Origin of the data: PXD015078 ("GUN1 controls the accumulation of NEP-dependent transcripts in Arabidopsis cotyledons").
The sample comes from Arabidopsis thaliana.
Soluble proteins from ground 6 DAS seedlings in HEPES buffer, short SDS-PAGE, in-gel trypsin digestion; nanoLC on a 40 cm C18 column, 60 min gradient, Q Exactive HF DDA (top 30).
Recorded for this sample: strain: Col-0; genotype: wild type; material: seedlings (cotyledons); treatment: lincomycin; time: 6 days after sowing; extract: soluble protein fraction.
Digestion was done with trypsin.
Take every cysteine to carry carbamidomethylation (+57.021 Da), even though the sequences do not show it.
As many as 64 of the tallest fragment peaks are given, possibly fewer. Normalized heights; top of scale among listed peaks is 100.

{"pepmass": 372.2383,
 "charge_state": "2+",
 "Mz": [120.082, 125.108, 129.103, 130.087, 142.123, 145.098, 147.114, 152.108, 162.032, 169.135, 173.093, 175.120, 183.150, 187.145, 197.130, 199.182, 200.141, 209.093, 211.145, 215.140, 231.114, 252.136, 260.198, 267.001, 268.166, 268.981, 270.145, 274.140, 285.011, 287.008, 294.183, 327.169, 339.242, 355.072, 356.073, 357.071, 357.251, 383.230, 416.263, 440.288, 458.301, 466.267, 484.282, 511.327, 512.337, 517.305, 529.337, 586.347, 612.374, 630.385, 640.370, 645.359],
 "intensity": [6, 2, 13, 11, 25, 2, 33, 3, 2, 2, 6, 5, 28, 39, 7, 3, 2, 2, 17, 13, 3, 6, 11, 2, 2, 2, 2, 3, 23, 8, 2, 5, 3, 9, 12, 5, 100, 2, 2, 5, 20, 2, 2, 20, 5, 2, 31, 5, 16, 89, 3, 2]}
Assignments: 147.11 -> y1, 260.20 -> y2, 357.25 -> y3, 458.30 -> y4, 529.34 -> y5, 630.39 -> y6, 215.14 -> b2, 484.28 -> b5, 129.10 -> y1-H2O, 130.09 -> y1-NH3, 339.24 -> y3-H2O, 440.29 -> y4-H2O, 511.33 -> y5-H2O, 612.37 -> y6-H2O, 197.13 -> b2-H2O, 268.17 -> b3-H2O, 466.27 -> b5-H2O, 187.15 -> a2, 145.10 -> int TA-CO, 173.09 -> int TA, 183.15 -> int PL-CO, 211.15 -> int PL, 252.14 -> int ATP-H2O, 270.15 -> int ATP, 274.14 -> int TAT, 383.23 -> int ATPL
Best candidate: LTATPLK (0.70) / ITATPIK (0.25)
Leucine and isoleucine cannot be told apart here.